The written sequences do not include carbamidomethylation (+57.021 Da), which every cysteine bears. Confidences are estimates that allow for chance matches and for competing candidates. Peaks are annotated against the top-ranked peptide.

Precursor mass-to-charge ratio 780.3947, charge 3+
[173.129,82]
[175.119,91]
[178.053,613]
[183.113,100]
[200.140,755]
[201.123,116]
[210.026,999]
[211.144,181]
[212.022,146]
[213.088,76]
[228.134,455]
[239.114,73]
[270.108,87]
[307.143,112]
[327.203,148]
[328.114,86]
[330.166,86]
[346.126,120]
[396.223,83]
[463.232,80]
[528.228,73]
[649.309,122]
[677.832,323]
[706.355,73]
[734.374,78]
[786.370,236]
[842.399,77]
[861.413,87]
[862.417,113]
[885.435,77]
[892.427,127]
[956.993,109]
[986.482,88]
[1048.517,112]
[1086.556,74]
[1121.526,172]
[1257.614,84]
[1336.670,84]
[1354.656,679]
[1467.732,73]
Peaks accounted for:
173.129 internal-SI-CO
183.113 internal-SI-H2O
200.140 a2
201.123 internal-SI
211.144 internal-LP
228.134 b2
270.108 internal-PGD
307.143 y2
327.203 b3
328.114 internal-ETD-H2O
330.166 internal-SIE
346.126 internal-ETD
396.223 b4-H2O
463.232 y4
649.309 y5
677.832 y12++
734.374 y13++
786.370 y6
842.399 y15++
885.435 y7
986.482 y8
1257.614 y11
1336.670 b13-NH3
1354.656 y12
1467.732 y13
Proposed sequence: NIVSIETDLPGDVTVHWGVCK 0.99
PTMs: only the fixed ones
Formula: C103H163N27O33S
Theoretical neutral mass: 2338.1627 Da
Mass error: -0.2 ppm
Measured neutral mass: 2338.162 Da
Residues whose order the peaks leave open: N1-I2, S4-E6, T7-D8, G11-V13, G18-V19, C20-K21

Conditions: Sample source (organism): Arabidopsis thaliana. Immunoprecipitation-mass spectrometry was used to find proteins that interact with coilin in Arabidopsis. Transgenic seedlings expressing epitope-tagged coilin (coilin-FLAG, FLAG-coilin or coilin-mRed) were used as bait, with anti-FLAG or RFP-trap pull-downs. Recorded for this sample: strain: Col-0; material: seedlings; time: 2 weeks old. Peptides were produced with trypsin as the protease. Recorded with HCD fragmentation (instrument: Q Exactive).